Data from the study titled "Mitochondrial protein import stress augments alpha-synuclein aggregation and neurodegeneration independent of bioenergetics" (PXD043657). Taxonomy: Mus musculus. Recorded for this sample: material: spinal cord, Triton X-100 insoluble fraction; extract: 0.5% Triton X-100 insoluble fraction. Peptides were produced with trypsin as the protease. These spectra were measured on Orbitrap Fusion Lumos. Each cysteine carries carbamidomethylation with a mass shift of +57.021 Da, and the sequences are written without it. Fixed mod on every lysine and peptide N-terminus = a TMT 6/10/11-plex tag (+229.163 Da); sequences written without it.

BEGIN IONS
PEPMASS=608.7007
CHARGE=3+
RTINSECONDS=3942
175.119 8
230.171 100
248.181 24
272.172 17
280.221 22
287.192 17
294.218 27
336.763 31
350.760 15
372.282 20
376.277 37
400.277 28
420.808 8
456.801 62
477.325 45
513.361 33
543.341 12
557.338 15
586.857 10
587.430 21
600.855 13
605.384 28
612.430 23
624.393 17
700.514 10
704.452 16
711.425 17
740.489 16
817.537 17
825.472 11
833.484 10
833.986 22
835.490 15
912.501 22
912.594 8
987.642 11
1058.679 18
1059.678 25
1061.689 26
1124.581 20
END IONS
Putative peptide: KLPDSNSFTK (99%)
Intensity explained: 49%
Backbone bonds with an ion: 8 of 9
Protein: 480-kDa ankyrinG (Ank3, W6PPR4)
Species: Mus musculus
Precursor neutral mass: 1823.080 Da
Interpreted peaks: [(230.171, "tag ion"), (456.801, "b4^2+"), (477.325, "y2"), (376.277, "y1"), (294.218, "b1^2+"), (912.501, "y6"), (587.430, "b1"), (1124.581, "y8"), (711.425, "y4"), (624.393, "y3"), (350.760, "b2^2+"), (557.338, "b6^2+"), (600.855, "b7^2+"), (825.472, "y5"), (700.514, "b2"), (912.594, "b4")]
Further peaks fit a co-eluting peptide: GILVQTK (2+, m/z 608.91): b2 400.277, b3 513.361, y3 605.384, b4 612.430, y4 704.452, b5 740.489, y5 817.537